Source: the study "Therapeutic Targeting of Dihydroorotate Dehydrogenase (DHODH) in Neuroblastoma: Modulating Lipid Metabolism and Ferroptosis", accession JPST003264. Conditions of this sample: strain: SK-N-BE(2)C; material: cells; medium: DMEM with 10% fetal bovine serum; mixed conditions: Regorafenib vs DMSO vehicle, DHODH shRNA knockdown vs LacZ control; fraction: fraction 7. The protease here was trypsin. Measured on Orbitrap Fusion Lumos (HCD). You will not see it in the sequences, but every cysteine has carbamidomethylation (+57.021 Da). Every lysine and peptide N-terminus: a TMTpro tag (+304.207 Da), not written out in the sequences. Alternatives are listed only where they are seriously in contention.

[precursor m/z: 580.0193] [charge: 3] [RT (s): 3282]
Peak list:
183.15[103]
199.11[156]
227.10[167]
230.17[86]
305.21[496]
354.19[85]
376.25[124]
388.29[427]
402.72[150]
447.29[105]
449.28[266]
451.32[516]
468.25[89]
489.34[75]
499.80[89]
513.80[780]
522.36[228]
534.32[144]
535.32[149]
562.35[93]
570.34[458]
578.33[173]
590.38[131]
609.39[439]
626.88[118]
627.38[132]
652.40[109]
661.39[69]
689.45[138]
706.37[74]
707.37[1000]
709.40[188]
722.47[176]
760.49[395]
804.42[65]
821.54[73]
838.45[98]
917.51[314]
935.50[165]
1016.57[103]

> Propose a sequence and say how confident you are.
AAMEPIVISAK
Conf.: confident
Other possibilities: none found

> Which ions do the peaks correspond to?
305.21: cleaved tag, 376.25: b1, 447.29: b2, 451.32: y1, 522.36: y2, 578.33: b3, 609.39: y3, 707.37: b4, 722.47: y4, 804.42: b5, 821.54: y5, 917.51: b6, 1016.57: b7

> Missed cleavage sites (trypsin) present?
Zero.

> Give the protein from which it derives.
Talin-1 (TLN1, Q9Y490), residues 1594 to 1604.

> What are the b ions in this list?
b1, b2, b3, b4, b5, b6 and b7.

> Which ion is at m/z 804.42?
m/z 804.42 corresponds to b5, i.e. the first 5 residues (AAMEP), charge 1+.